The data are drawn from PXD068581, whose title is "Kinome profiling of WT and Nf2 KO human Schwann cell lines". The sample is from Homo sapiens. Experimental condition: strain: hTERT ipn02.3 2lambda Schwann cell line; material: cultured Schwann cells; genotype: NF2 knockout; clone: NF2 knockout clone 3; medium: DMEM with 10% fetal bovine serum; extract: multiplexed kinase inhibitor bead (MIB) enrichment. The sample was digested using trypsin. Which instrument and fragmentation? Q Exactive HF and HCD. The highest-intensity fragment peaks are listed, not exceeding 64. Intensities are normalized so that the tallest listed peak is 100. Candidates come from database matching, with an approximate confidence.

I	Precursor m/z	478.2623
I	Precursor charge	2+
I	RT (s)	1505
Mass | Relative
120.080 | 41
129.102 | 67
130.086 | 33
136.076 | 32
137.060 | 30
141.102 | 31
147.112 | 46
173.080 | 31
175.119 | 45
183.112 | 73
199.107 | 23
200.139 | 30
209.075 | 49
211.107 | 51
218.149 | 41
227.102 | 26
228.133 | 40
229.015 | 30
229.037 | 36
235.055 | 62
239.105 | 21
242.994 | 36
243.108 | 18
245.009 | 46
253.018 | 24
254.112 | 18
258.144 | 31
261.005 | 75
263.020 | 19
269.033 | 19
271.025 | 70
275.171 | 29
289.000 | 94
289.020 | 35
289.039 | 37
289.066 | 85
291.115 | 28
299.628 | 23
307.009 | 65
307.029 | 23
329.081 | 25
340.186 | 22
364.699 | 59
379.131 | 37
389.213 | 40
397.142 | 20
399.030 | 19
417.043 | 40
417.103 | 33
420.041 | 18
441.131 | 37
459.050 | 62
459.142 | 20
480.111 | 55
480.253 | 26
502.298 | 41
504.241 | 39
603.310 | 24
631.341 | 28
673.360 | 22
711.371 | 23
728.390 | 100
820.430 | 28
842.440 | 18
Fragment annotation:
y1+	147.11
y2+	275.17
y3+	389.21
y4+	502.30
y5+	631.34
y6+	728.39
y6++	364.70
y7+	842.44
b2+	228.13
y1-H2O+	129.10
y1-NH3+	130.09
y2-NH3+	258.14
y6-NH3+	711.37
b2-NH3+	211.11
a2+	200.14
int. PEL	340.19
Matches:
* INPELNQK (99%)
Modifications: none
Elemental formula: C41H70N12O14
Calculated monoisotopic mass: 954.5134 Da
Mass error: -3.6 ppm
Intensity explained: 27%
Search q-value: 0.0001
Measured neutral mass: 954.510 Da
Order taken from the database: none